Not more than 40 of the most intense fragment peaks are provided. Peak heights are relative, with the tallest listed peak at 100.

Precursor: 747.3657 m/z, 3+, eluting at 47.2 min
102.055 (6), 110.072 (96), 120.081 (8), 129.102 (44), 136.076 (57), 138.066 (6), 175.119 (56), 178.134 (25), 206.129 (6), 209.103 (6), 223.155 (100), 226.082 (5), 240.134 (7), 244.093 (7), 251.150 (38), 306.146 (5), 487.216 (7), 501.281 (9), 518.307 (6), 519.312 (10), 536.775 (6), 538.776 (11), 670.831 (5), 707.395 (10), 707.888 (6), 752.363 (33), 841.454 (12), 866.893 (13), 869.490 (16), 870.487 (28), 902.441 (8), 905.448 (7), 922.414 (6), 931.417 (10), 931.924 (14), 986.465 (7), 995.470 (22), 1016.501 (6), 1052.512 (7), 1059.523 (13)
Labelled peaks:
| m/z | ion |
|---|---|
| 223.16 | a2 |
| 110.07 | imm. H |
| 136.08 | imm. Y |
| 175.12 | y1 |
| 251.15 | b2 |
| 752.36 | y12²⁺ |
| 995.47 | y16²⁺ |
| 931.92 | y15²⁺+i |
| 1059.52 | y9-NH3 |
| 866.89 | y14²⁺ |
| 538.78 | y9²⁺ |
| 931.42 | y15²⁺ |
| 120.08 | imm. F |
| 986.47 | y16-H2O²⁺ |
| 487.22 | int KEND |
| 244.09 | int EN |
| 102.06 | imm. E |
| 922.41 | y15-H2O²⁺ |
| 226.08 | int EN-H2O |
| 670.83 | y11²⁺ |
Likeliest peptide: HIKENDYYTPTGEFRVDR
Confidence: 90%
Modified residues: none; Precursor error: +4.2 ppm; Backbone bonds with an ion: 7 of 17; Measured neutral mass: 2239.075 Da; Order taken from the database: H1-I2, N5-D6, Y8-T9, P10-D17

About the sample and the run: organism=Homo sapiens. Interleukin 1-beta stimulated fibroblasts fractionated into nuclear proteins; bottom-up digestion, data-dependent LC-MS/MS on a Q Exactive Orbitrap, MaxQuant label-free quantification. Recorded for this sample: material: fibroblast cells; treatment: interleukin 1-beta; extract: nuclear protein fraction; method: data-dependent LC-MS/MS, Q Exactive, label-free. The enzyme used for digestion was trypsin. For these spectra the fragmentation method was HCD.